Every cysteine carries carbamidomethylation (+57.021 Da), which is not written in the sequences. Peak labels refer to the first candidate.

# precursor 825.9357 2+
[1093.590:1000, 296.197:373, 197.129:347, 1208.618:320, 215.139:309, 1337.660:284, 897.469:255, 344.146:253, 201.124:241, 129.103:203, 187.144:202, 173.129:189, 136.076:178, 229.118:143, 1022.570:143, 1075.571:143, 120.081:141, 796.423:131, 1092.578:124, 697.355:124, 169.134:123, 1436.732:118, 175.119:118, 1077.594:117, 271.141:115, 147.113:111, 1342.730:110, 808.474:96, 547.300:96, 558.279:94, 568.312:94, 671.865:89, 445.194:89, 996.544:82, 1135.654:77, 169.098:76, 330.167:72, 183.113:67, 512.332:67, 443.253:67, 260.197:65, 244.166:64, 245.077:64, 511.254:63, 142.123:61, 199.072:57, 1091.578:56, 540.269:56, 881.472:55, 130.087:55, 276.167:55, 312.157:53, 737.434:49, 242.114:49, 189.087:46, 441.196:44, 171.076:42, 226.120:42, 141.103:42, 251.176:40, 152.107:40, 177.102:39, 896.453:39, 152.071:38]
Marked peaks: -
Best hit: no peptide assigned
Observed mass: 1649.857 Da

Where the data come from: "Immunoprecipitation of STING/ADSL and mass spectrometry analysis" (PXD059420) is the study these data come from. Sample origin: Homo sapiens. The sample: strain: BT-549; material: cells; genotype: Flag-STING expression; treatment: anti-Flag immunoprecipitation. Protease: trypsin. These are HCD spectra acquired on LTQ Orbitrap Elite.